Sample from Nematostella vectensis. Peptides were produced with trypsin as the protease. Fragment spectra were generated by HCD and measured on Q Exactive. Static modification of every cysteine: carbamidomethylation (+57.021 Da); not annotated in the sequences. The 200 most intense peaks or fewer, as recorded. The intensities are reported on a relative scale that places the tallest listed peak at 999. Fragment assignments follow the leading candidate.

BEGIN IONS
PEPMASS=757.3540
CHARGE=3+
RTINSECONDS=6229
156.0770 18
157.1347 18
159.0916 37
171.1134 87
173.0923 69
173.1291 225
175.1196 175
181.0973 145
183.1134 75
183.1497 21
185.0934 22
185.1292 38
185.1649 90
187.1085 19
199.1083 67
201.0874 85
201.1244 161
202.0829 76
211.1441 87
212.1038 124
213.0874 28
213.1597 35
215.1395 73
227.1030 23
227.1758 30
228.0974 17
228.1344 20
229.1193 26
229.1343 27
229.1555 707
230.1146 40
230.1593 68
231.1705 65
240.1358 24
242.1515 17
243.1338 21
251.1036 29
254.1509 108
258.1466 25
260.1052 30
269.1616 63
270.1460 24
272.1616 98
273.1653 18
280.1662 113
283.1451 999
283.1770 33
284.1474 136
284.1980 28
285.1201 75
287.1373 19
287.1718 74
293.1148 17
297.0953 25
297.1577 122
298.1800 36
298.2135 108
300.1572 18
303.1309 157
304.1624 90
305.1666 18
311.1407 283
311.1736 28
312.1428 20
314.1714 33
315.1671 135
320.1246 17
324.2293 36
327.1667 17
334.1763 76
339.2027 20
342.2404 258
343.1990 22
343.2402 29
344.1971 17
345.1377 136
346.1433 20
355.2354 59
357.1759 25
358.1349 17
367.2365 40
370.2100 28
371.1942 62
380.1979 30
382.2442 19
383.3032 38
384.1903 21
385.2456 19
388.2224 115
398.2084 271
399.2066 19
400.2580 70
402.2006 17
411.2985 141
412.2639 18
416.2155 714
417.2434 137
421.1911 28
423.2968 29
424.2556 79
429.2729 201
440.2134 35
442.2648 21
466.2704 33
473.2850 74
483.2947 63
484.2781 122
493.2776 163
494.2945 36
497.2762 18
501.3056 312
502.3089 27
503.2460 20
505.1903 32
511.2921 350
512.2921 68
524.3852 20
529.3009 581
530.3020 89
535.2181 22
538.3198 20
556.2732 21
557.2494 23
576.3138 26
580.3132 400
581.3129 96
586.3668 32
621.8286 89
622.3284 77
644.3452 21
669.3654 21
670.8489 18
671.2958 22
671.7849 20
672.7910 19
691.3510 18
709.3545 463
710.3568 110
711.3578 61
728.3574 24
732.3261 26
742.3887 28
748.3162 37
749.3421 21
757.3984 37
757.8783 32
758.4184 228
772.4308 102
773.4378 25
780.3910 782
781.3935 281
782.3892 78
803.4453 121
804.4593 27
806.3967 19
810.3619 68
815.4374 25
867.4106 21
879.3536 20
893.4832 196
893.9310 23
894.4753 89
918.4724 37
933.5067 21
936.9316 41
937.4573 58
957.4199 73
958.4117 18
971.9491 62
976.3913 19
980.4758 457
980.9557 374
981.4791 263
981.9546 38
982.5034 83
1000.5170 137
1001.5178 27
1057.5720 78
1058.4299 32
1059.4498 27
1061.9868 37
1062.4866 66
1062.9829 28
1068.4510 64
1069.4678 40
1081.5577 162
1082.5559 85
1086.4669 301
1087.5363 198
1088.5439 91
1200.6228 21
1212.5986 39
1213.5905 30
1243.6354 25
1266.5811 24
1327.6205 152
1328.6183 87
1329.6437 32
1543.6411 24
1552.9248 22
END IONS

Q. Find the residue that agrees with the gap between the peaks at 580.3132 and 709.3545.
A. It works out to 129.0413, which fits glutamate (E) (residue mass 129.0426).

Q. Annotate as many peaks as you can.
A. y1+ (175.1196) | internal SLA-H2O (254.1509) | internal SLA (272.1616) | internal SLA M+1 (273.1653) | a2+ (283.1451) | a2+ M+1 (284.1474) | y2-NH3+ (287.1373) | y2+ (304.1624) | y2+ M+1 (305.1666) | b2+ (311.1407) | b2+ M+1 (312.1428) | internal LAE (314.1714) | y3+ (417.2434) | y4+ (580.3132) | y4+ M+1 (581.3129) | y5-H2O+ (691.3510) | y5+ (709.3545) | y5+ M+1 (710.3568) | y5+ M+2 (711.3578) | y12++ (728.3574) | y6+ (780.3910) | y6+ M+1 (781.3935) | y7+ (893.4832) | y16++ (936.9316) | y17-NH3++ (971.9491) | y18++ (1061.9868) | y18++ M+1 (1062.4866) | y18++ M+2 (1062.9829) | y9+ (1081.5577) | y9+ M+1 (1082.5559) | y10+ (1212.5986) | y11+ (1327.6205) | y11+ M+1 (1328.6183)

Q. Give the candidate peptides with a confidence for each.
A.
  FYSSNSEKDMTSLAEYIER	0.99